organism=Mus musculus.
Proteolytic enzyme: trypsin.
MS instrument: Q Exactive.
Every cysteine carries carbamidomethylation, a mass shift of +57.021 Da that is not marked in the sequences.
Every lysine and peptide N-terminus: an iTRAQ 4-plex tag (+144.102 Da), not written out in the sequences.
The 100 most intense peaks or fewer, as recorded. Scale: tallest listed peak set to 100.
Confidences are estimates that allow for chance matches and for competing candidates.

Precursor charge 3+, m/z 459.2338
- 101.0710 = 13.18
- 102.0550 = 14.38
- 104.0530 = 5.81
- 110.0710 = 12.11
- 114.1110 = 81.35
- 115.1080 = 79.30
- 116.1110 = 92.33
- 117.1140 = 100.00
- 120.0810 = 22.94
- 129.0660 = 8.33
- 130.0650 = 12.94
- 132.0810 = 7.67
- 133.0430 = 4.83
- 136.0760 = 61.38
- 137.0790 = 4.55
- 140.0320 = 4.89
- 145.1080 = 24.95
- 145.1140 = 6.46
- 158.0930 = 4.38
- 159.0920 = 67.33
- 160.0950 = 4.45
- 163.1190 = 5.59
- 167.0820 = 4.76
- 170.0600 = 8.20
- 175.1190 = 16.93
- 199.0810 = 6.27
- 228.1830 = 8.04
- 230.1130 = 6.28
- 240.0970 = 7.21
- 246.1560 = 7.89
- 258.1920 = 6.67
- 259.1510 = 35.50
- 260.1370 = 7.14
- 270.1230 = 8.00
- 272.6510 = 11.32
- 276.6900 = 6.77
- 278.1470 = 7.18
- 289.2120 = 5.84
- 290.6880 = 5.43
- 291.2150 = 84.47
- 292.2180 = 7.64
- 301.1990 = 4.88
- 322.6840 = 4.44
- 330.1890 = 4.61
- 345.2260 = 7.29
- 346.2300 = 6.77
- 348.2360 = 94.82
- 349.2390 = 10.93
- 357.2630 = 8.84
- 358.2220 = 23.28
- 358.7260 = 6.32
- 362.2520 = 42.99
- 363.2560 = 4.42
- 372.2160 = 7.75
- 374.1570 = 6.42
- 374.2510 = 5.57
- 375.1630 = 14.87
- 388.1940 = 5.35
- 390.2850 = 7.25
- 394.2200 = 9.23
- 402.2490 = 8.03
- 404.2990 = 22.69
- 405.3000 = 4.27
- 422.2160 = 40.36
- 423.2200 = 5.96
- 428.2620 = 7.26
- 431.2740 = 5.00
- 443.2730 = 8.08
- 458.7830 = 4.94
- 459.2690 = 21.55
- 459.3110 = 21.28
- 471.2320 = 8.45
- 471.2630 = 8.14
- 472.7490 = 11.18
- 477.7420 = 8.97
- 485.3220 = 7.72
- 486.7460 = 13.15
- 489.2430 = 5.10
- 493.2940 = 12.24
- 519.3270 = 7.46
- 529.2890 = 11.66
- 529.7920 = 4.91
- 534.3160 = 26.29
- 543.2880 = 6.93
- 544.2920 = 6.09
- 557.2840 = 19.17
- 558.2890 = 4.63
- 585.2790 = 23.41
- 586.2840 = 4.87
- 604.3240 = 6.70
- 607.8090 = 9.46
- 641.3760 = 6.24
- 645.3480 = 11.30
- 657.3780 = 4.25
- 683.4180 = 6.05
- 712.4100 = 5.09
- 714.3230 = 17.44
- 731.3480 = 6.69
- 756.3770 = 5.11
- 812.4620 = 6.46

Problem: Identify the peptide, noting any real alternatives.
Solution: NYYEQWGK (almost certain)

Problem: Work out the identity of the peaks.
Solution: 101.0710 (immonium Q), 102.0550 (immonium E), 114.1110 (reporter ion), 115.1080 (reporter ion), 116.1110 (reporter ion), 117.1140 (reporter ion), 136.0760 (immonium Y), 137.0790 (immonium Y 13C), 145.1080 (tag ion), 159.0920 (immonium W), 160.0950 (immonium W 13C), 259.1510 (b1), 291.2150 (y1), 292.2180 (y1 13C), 348.2360 (y2), 349.2390 (y2 13C), 394.2200 (a2), 422.2160 (b2), 423.2200 (b2 13C), 477.7420 (y6 2+), 534.3160 (y3), 557.2840 (a3), 558.2890 (a3 13C), 585.2790 (b3), 586.2840 (b3 13C), 645.3480 (y4-NH3), 714.3230 (b4)

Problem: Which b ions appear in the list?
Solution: b1, b2, b3 and b4.

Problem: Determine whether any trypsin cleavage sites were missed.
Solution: No, none.

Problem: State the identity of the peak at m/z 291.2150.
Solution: The signal at m/z 291.2150 corresponds to y1, namely the last residue (K), charge 1+.